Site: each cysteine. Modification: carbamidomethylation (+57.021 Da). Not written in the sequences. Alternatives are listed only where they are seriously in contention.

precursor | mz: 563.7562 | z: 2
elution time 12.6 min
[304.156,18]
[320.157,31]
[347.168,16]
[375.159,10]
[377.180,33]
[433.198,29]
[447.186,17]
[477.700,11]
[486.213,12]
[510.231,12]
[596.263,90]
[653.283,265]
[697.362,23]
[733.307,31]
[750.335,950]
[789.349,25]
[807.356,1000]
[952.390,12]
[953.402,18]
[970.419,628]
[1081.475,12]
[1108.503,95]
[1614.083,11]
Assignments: 304.156 y2 +ER, 433.198 y3 +E, 596.263 y4 +Y, 653.283 y5 +G, 750.335 y6 +P, 807.356 y7 +G, 970.419 y8 +Y, 320.157 b3 +GVY, 377.180 b4 +G, 952.390 b9, 733.307 y6-NH3, 789.349 y7-H2O, 953.402 y8-NH3, 447.186 int(PGYE)
Hits: {"GVYGPGYEER": "secure"}
Mods: none
Matched intensity: 94%
Cleavages seen: 8 of 9
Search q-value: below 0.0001
From protein: NADH dehydrogenase [ubiquinone] 1 alpha subcomplex subunit 11 (PDIGIT_LOCUS11948, A0A9W4ULF5)
Protein's organism: Periconia digitata
Precursor neutral mass: 1125.498 Da
Order not shown by the fragments: G1-V2

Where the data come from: Sample organism: Periconia digitata. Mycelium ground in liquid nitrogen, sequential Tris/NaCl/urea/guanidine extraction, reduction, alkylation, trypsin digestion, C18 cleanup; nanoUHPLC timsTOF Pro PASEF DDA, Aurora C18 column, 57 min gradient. The sample: strain: Y3 (CNCM I-4278); material: mycelium. The proteins had been digested by trypsin. Instrument: timsTOF Pro.